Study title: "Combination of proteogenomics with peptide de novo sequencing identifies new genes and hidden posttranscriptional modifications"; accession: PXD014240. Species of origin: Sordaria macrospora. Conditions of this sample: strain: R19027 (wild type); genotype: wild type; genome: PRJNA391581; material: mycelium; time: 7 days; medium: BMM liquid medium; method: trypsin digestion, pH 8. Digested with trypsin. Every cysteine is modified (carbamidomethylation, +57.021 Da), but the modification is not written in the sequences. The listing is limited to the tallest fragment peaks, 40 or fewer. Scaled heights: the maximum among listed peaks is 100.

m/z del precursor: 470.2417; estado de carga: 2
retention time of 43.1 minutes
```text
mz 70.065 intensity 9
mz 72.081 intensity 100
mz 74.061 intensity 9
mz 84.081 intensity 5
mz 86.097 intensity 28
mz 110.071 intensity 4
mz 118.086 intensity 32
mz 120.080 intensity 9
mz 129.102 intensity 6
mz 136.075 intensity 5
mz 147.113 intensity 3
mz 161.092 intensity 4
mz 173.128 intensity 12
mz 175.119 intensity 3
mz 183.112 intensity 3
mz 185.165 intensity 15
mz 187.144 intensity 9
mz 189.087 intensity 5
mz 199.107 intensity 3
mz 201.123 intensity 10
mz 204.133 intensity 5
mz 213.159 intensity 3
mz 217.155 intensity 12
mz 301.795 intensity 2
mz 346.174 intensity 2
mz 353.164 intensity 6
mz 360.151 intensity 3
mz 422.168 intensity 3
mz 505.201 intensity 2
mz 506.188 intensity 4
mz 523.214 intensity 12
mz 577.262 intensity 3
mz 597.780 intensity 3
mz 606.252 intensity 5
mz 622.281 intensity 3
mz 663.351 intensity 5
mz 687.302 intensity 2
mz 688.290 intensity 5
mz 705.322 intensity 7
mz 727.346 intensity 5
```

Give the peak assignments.
72.08: imm. V
74.06: a1
118.09: y1
136.08: imm. Y
161.09: a2
173.13: VT-CO internal
183.11: VT-H2O internal
189.09: b2
201.12: VT internal
217.16: y2
360.15: b4
422.17: SGNY internal
505.20: b5-H2O
506.19: b5-NH3
523.21: b5
622.28: b6
705.32: b7-H2O

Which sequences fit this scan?
TSGNYVTVV, 99%

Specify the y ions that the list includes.
y1 and y2.

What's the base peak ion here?
Assignment for m/z 72.081: imm. V, i.e. the immonium ion of valine.

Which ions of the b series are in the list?
b2, b4, b5 and b6.

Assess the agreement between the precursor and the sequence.
The computed m/z is 470.2427; the error is therefore -2.2 ppm.